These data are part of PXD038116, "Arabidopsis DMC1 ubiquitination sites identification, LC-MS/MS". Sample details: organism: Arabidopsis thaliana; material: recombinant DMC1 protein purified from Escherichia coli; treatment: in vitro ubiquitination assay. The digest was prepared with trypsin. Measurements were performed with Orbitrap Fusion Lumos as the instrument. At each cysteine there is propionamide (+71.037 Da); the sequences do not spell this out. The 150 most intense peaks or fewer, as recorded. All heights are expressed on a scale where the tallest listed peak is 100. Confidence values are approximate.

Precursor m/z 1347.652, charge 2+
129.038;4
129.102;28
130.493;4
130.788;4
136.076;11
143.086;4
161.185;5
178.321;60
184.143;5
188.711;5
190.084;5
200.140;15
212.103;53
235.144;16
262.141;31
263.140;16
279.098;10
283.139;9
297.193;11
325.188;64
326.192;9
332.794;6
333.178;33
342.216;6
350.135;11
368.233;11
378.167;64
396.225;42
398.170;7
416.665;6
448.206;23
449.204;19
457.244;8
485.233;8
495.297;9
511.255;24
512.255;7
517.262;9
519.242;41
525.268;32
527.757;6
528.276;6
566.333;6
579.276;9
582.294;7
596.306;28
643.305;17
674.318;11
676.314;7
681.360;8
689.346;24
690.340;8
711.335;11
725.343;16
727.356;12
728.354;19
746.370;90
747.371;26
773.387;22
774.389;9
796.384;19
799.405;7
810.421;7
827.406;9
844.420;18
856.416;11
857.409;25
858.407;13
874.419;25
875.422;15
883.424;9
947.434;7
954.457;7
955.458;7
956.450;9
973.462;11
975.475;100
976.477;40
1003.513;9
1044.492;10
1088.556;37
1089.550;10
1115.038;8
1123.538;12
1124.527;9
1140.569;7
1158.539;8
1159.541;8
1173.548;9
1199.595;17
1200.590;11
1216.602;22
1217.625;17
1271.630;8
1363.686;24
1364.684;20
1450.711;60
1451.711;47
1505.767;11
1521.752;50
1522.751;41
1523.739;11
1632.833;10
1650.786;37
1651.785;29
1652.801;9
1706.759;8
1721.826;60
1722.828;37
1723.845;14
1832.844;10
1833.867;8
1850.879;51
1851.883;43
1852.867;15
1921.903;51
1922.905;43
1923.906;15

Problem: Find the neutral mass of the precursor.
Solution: 2693.289 Da, from (m/z − 1.00728) × 2.

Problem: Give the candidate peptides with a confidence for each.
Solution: VYDAPNLAEAEASFQITQGGIADAKD
Estimated probability: 99%

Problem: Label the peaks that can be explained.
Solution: 136.076 is immonium Y, 200.140 is int AK, 212.103 is int PN, 235.144 is a2, 262.141 is y2, 263.140 is b2, 279.098 is int YD, 283.139 is int APN, 325.188 is int PNL, 326.192 is int PNL iso1, 333.178 is y3, 350.135 is int YDA, 378.167 is b3, 396.225 is int APNL, 398.170 is int DAPN, 448.206 is y4, 449.204 is b4, 519.242 is y5, 525.268 is int PNLAE, 596.306 is int PNLAEA, 689.346 is y7, 728.354 is y8-H2O, 746.370 is y8, 747.371 is y8 iso1, 773.387 is b7, 774.389 is b7 iso1, 827.406 is b8-NH3, 844.420 is b8, 856.416 is y9-H2O, 857.409 is y9-NH3, 858.407 is y9-NH3 iso1, 874.419 is y9, 875.422 is y9 iso1, 955.458 is b9-H2O, 956.450 is b9-NH3, 973.462 is b9, 975.475 is y10, 976.477 is y10 iso1, 1044.492 is b10, 1088.556 is y11, 1089.550 is y11 iso1, 1115.038 is y22-NH3^2, 1123.538 is y22^2, 1173.548 is b11, 1199.595 is y12-NH3, 1200.590 is y12-NH3 iso1, 1216.602 is y12, 1363.686 is y13, 1364.684 is y13 iso1, 1450.711 is y14, 1451.711 is y14 iso1, 1521.752 is y15, 1522.751 is y15 iso1, 1650.786 is y16, 1651.785 is y16 iso1, 1652.801 is y16 iso2, 1721.826 is y17, 1722.828 is y17 iso1, 1723.845 is y17 iso2, 1832.844 is y18-H2O, 1850.879 is y18, 1851.883 is y18 iso1, 1921.903 is y19, 1922.905 is y19 iso1, 1923.906 is y19 iso2

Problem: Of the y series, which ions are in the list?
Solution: y2, y3, y4, y5, y7, y8, y9, y10, y11, y12, y13, y14, y15, y16, y17, y18, y19 and y22.

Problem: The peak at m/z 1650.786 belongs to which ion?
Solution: The peak at m/z 1650.786 comes from y16, that is, the last 16 residues (EASFQITQGGIADAKD), charge 1+.

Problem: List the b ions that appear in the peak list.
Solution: b2, b3, b4, b7, b8, b9, b10 and b11.

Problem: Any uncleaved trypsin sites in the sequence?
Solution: Yes, 1: after K25.